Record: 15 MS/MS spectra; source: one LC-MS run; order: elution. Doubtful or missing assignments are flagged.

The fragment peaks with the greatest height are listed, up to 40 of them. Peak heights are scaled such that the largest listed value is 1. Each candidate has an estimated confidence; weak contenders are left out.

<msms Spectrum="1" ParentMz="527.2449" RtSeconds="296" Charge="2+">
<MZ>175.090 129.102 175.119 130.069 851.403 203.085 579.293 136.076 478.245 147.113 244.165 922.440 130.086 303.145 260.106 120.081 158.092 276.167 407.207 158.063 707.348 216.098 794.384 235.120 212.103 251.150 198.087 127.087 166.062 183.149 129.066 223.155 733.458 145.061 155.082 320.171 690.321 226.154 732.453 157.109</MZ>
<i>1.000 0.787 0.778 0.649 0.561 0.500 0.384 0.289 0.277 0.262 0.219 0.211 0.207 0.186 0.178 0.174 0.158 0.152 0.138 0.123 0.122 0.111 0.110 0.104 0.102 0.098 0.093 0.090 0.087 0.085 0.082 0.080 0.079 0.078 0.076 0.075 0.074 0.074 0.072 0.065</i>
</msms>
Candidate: MAGSQTAMTR
Posterior probability: 0.99
Formula: C40H72N14O15S2 | Stretches of unproven order: none
Peak identities:
ion	m/z
y1	175.119
y2	276.167
y3	407.207
y4	478.245
y5	579.293
y6	707.348
y7	794.384
y8	851.403
y9	922.440
b2	203.085
b3	260.106
y1-H2O	157.109
y1-NH3	158.092
y6-NH3	690.321
a2	175.090
int AG	129.066
int GS	145.061
int SQ-H2O	198.087
int SQ	216.098

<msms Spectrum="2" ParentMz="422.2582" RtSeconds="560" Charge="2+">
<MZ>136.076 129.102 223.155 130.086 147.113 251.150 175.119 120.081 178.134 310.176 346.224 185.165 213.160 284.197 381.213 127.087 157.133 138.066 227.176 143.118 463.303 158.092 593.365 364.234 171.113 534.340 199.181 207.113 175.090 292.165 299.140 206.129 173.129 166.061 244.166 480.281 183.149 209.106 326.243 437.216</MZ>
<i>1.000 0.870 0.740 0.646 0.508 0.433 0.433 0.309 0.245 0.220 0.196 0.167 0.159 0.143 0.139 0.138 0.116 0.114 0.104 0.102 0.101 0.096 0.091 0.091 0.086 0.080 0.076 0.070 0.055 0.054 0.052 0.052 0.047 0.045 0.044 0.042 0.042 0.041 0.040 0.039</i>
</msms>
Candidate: HILVAYK
Posterior probability: 0.50
Could also be: HLLVAYK, probability 0.50
I/L variants: identical fragment masses.
Peak identities, taking the likeliest candidate:
ion	m/z
y1	147.113
y2	310.176
y3	381.213
y4	480.281
y5	593.365
b2	251.150
b3	364.234
b4	463.303
b5	534.340
y1-H2O	129.102
y1-NH3	130.086
y2-H2O	292.165
b3-H2O	346.224
a2	223.155
int VA-CO	143.118
int VA	171.113
int LV-CO	185.165
int IL-CO	199.181
int LV	213.160
int IL	227.176
int LVA	284.197
int ILV	326.243
Imm-Y	136.076

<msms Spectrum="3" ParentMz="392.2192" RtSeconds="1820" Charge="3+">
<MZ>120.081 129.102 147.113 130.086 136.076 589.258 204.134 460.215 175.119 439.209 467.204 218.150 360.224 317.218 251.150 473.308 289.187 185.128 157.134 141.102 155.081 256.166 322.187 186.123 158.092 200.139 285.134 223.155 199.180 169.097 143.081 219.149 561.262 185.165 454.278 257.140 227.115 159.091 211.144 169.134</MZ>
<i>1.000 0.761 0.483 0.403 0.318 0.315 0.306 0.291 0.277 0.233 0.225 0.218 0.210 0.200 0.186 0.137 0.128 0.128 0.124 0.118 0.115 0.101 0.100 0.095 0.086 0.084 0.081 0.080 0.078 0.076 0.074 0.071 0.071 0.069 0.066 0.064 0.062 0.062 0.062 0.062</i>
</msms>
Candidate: SRTDEIIAAAK
Posterior probability: 0.99
Formula: C49H87N15O18 | Stretches of unproven order: S1-D4
Peak identities:
ion	m/z
y1	147.113
y2	218.150
y3	289.187
y4	360.224
y5	473.308
b4	460.215
b5	589.258
y1-H2O	129.102
y1-NH3	130.086
y2-H2O	200.139
b2-NH3	227.115
a5	561.262
int IAA	256.166

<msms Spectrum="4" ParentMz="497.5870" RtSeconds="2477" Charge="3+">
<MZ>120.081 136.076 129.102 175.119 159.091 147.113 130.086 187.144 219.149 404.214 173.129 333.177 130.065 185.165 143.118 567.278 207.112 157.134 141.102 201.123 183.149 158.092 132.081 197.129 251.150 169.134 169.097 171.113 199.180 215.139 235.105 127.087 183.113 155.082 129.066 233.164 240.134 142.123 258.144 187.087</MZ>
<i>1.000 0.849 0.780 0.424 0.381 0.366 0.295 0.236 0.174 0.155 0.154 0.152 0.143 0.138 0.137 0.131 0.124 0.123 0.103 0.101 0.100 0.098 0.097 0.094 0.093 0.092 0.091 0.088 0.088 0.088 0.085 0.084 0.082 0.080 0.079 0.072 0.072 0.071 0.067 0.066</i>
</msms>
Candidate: KIHWMEVYAGEK
Posterior probability: 0.90
Formula: C69H103N17O18S | Stretches of unproven order: K1-V7, G10-E11
Peak identities:
ion	m/z
y1	147.113
y3	333.177
y4	404.214
y5	567.278
y1-H2O	129.102
y1-NH3	130.086
y2-H2O	258.144
Imm-Y	136.076
Imm-W	159.091

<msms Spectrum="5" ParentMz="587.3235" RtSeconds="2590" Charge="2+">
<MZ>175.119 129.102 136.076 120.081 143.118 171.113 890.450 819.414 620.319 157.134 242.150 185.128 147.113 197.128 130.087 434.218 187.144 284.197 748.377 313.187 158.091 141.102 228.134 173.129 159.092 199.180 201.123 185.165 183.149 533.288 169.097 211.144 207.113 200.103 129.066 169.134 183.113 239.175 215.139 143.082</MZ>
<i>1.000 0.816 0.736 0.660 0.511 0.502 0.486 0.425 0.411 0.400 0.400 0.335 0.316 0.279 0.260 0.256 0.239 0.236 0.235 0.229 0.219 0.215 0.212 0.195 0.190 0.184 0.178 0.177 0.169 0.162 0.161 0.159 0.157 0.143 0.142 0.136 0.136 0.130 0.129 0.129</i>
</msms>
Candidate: IGIAAQSVGMAR
Posterior probability: 0.99
Formula: C49H88N16O15S | Stretches of unproven order: I1-G2, G9-A11
Peak identities:
ion	m/z
y1	175.119
y4	434.218
y5	533.288
y6	620.319
y7	748.377
y8	819.414
y9	890.450
b2	171.113
b3	284.197
y1-NH3	158.091
a2	143.118
int GIA	242.150
int GIAA	313.187

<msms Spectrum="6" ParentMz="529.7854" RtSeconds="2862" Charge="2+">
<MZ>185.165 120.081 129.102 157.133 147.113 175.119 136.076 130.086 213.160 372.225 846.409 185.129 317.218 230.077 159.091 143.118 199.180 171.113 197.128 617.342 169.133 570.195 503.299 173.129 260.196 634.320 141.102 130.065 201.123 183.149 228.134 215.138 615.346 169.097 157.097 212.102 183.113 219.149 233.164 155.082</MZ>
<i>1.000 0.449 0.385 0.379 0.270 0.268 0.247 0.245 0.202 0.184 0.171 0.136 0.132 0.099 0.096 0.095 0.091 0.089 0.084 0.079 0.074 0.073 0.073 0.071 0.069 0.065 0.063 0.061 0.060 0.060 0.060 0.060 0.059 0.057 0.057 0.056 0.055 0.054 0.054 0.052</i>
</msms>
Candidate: VLNDNWGIK
Posterior probability: 0.99
Formula: C48H75N13O14 | Stretches of unproven order: V1-L2, N3-D4
Peak identities:
ion	m/z
y1	147.113
y2	260.196
y3	317.218
y4	503.299
y5	617.342
y7	846.409
b2	213.160
y1-H2O	129.102
y1-NH3	130.086
a2	185.165
Imm-W	159.091

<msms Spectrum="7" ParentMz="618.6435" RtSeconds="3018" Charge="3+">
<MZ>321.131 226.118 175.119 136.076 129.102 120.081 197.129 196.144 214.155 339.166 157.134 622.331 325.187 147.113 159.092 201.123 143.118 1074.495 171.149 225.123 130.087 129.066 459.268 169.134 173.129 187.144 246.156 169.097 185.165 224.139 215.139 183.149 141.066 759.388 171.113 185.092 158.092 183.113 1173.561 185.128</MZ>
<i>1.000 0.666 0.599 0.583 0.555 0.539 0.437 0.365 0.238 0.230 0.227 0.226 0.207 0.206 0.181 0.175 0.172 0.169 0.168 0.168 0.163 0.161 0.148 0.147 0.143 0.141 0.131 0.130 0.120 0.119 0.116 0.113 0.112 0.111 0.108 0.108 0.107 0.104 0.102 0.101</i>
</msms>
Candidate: QLDPQVVGEEHYNVAR
Posterior probability: 0.90
Formula: C80H124N24O27 | Stretches of unproven order: Q1-V6, G8-E10, N13-V14
Peak identities:
ion	m/z
y1	175.119
y2	246.156
y4	459.268
y5	622.331
y6	759.388
y9	1074.495
y10	1173.561
y1-NH3	158.092
b2-H2O	224.139
b2-NH3	225.123
b3-H2O	339.166
a2	214.155
int PQV	325.187
Imm-Y	136.076

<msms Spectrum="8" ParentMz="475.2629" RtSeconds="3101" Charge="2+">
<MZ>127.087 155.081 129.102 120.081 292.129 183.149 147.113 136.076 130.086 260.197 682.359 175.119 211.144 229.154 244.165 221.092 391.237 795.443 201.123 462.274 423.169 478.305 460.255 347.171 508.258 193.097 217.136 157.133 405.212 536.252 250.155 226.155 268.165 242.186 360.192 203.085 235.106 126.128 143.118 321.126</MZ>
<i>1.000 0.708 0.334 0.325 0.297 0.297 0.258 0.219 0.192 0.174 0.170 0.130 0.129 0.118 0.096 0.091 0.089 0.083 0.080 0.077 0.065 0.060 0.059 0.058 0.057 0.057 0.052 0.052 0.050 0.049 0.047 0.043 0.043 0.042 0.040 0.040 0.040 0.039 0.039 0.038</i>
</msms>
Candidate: GPLGYAMLK
Posterior probability: 0.99
Formula: C44H72N10O11S | Stretches of unproven order: G1-P2, G4-Y5
Peak identities:
ion	m/z
y1	147.113
y2	260.197
y3	391.237
y4	462.274
y6	682.359
y7	795.443
b2	155.081
b3	268.165
y1-H2O	129.102
y1-NH3	130.086
y2-H2O	242.186
b3-H2O	250.155
a2	127.087
int PL-CO	183.149
int GY-CO	193.097
int AM	203.085
int PL	211.144
int GY	221.092
int YA	235.106
int GYA	292.129
int LGYA	405.212
int GYAM	423.169
Imm-Y	136.076

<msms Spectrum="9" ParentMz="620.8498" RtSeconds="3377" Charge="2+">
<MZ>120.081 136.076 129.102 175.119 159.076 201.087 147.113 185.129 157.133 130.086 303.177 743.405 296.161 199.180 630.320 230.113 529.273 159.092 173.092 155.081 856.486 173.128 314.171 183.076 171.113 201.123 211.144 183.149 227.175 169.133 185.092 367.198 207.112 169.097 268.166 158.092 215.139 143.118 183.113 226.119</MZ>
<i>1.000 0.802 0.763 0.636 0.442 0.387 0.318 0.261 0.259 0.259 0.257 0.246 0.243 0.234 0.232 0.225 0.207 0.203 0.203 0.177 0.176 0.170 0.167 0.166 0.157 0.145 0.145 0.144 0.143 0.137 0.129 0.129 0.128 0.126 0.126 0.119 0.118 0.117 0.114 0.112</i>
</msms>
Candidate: EALALLTPEQR
Posterior probability: 0.99
Formula: C54H93N15O18 | Stretches of unproven order: E1-A2, P8-E9
Peak identities:
ion	m/z
y1	175.119
y2	303.177
y4	529.273
y5	630.320
y6	743.405
y7	856.486
b2	201.087
b3	314.171
y1-NH3	158.092
b2-H2O	183.076
b3-H2O	296.161
b4-H2O	367.198
a2	173.092

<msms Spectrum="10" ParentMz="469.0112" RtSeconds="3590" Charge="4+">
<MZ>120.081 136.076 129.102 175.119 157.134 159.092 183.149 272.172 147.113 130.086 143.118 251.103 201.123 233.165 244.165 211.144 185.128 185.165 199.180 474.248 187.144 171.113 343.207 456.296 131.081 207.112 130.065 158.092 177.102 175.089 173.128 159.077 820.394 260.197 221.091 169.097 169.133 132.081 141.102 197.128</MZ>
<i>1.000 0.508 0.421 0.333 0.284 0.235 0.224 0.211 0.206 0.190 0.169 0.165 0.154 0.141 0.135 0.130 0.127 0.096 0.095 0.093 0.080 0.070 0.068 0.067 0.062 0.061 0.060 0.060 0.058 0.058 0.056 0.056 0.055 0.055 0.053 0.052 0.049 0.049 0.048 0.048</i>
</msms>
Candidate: KTGVDALAIAIGTSHGAYK
Posterior probability: 0.60
Could also be: AARAQVEIARLGYMAPR, probability 0.15
More than one sequence is compatible with the scan.
Peak identities, taking the likeliest candidate:
ion	m/z
y1	147.113
y8	820.394
y1-H2O	129.102
y1-NH3	130.086
Imm-Y	136.076

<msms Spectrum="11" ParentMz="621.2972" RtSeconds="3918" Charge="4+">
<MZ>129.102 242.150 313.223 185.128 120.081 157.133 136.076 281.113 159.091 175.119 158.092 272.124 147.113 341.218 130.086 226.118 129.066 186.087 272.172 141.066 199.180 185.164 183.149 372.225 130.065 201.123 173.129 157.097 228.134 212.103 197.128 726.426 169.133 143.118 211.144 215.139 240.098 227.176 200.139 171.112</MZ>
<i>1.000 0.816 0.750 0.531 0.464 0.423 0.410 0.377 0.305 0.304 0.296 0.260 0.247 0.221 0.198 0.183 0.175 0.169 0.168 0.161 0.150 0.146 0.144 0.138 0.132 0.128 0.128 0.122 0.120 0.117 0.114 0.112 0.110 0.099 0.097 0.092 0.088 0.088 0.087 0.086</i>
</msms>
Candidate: NAEQPDDKYDWVVAHDLNPQK
Posterior probability: 0.60
Peak identities:
ion	m/z
y1	147.113
y3	372.225
b2	186.087
y1-H2O	129.102
y1-NH3	130.086
a2	158.092
Imm-Y	136.076
Imm-W	159.091

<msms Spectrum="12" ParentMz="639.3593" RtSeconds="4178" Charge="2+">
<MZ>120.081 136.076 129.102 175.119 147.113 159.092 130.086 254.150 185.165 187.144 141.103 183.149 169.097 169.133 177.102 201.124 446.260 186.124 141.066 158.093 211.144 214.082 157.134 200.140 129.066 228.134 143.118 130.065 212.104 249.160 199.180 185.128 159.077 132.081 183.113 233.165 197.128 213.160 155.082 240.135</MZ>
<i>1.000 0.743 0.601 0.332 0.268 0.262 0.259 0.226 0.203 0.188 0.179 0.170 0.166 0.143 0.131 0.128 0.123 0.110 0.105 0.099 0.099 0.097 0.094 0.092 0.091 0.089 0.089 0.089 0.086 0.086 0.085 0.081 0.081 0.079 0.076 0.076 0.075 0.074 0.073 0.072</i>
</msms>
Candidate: GTLAYNLVLGEK
Posterior probability: 0.90
Formula: C58H96N14O18 | Stretches of unproven order: G1-T2, L3-V8, L9-E11
Peak identities:
ion	m/z
y1	147.113
y4	446.260
b2	159.077
y1-H2O	129.102
y1-NH3	130.086
b2-H2O	141.066
b3-H2O	254.150
Imm-Y	136.076

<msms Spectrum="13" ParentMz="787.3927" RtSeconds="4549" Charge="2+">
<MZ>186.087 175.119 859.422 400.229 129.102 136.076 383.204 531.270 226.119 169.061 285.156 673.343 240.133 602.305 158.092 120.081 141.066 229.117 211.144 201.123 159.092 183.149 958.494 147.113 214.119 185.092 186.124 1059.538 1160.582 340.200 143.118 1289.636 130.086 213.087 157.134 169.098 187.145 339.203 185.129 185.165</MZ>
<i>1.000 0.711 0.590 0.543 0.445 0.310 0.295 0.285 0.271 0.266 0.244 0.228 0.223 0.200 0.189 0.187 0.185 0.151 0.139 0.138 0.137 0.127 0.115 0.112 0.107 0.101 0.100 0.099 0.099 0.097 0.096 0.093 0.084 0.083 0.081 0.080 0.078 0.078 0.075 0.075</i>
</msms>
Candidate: ANVETTVWAAMPQR
Posterior probability: 0.99
Formula: C68H108N20O21S | Stretches of unproven order: A1-N2, P12-Q13
Peak identities:
ion	m/z
y1	175.119
y3	400.229
y4	531.270
y5	602.305
y6	673.343
y7	859.422
y8	958.494
y9	1059.538
y10	1160.582
y11	1289.636
b2	186.087
b3	285.156
y3-NH3	383.204
b2-NH3	169.061
a2	158.092
int NV-CO	186.124
int TV	201.123
int NV	214.119
int PQ	226.119
int VE	229.117
Imm-W	159.092

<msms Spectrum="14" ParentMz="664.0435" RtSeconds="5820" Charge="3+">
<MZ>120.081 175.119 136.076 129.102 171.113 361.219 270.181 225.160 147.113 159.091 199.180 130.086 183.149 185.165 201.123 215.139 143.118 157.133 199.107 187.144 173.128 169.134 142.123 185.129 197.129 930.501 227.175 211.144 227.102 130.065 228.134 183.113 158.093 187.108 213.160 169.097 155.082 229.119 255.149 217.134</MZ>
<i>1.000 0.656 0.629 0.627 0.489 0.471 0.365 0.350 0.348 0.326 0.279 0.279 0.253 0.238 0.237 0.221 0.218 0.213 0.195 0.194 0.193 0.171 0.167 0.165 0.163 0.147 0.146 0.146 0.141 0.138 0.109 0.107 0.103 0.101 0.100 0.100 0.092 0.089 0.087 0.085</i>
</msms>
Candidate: IGVLGITSYRPFPIDSVR
Posterior probability: 0.90
Formula: C92H148N24O25 | Stretches of unproven order: I1-G2, L4-R10, P11-D15, S16-V17
Peak identities:
ion	m/z
y1	175.119
y3	361.219
y8	930.501
b2	171.113
b3	270.181
y1-NH3	158.093
a2	143.118
int SV-H2O	169.097
int PI-CO	183.149
int VL-CO	185.165
int SV	187.108
int IT-CO	187.144
int IT-H2O	197.129
int ID-CO	201.123
int PI	211.144
int VL	213.160
int IT	215.139
int ID	229.119
Imm-F	120.081
Imm-Y	136.076

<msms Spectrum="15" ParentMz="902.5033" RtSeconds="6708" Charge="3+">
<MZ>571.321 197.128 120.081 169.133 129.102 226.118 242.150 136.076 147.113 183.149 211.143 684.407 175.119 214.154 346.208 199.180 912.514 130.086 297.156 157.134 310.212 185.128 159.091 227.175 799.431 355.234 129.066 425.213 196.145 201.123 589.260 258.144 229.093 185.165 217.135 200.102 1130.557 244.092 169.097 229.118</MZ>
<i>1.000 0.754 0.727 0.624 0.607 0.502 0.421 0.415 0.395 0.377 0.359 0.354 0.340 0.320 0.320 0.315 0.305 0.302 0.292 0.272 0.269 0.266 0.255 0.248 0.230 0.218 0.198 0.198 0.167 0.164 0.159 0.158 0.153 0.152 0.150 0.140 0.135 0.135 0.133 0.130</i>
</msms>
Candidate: IASGEMLGKDQPVILQLLDLPQAQK
Posterior probability: 0.90
Formula: C120H205N31O37S | Stretches of unproven order: I1-A2, S3-M6, L7-Q11, P12-L17, P21-Q22, A23-Q24
Peak identities:
ion	m/z
y1	147.113
y3	346.208
y5	571.321
y6	684.407
y7	799.431
y8	912.514
b2	185.128
b6	589.260
b11	1130.557
y1-H2O	129.102
y1-NH3	130.086
y2-NH3	258.144
a2	157.134
int PQA	297.156
int PVI	310.212
int ILQ	355.234
int PQAQ	425.213

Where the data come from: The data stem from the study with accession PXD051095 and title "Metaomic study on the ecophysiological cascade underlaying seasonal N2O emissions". Bead-beating in TEAB/NaDOC/B-PER, TCA precipitation, urea, DTT/IAA, trypsin digestion, HLB SPE; nanoLC C18 150-min gradient on Q Exactive Plus, DDA top10 HCD. Conditions of this sample: organism: wastewater treatment plant microbial community; extract: total protein, tryptic peptides. Proteins were digested with trypsin. The spectra come from Q Exactive Plus, and fragmentation was by HCD.